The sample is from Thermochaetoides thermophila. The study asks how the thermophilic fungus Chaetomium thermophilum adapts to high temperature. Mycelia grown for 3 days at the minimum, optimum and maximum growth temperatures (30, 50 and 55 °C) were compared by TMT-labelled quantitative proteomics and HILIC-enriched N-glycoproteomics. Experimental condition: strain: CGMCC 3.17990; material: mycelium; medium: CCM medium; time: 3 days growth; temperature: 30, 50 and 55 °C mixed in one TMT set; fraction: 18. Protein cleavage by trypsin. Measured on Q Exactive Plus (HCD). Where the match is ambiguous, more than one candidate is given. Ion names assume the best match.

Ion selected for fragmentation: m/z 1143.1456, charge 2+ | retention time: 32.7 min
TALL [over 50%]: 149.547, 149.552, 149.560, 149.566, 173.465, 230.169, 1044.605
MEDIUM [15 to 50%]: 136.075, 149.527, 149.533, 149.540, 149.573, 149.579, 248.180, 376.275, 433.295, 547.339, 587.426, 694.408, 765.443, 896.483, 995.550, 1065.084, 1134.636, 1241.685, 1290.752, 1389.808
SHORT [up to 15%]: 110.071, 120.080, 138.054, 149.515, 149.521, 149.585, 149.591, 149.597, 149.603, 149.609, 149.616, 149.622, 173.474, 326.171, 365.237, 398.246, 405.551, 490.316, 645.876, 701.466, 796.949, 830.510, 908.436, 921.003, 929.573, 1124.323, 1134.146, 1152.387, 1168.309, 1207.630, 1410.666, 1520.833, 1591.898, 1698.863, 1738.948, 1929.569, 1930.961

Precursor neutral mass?
The neutral mass is 2284.277 Da, from (m/z − 1.00728) × 2.

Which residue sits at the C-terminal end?
It is lysine (K).

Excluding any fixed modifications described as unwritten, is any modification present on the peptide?
Yes. Reportable: a TMT 6/10/11-plex tag on the N-terminus, a TMT 6/10/11-plex tag on K1 and a TMT 6/10/11-plex tag on K15.

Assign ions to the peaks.
376.275  y1 +K[TMT6plex]
433.295  y2 +G
490.316  y3 +G
547.339  y4 +G
694.408  y5 +F
765.443  y6 +A
896.483  y7 +M
995.550  y8 +V
1241.685  y10 +VF
1698.863  y14
587.426  b1 +[TMT6plex]-K[TMT6plex]
701.466  b2 +N
830.510  b3 +E
929.573  b4 +V
1044.605  b5 +D
1290.752  b7 +VF
645.876  b7 2+
1389.808  b8 +V
1591.898  b10 +MA
1738.948  b11 +F
1134.146  precursor-H2O 2+
1134.636  precursor-NH3 2+
120.080  Imm-F
230.169  cleaved tag

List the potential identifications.
[TMT6plex]-K[TMT6plex]NEVDVFVMAFGGGK[TMT6plex] (confidence 0.99)

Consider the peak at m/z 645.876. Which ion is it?
The annotation at m/z 645.876 is b7 2+, which stands for the first 7 residues (KNEVDVF), charge 2+.

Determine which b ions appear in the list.
b1, b2, b3, b4, b5, b7, b8, b10 and b11.

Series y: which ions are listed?
y1, y2, y3, y4, y5, y6, y7, y8, y10 and y14.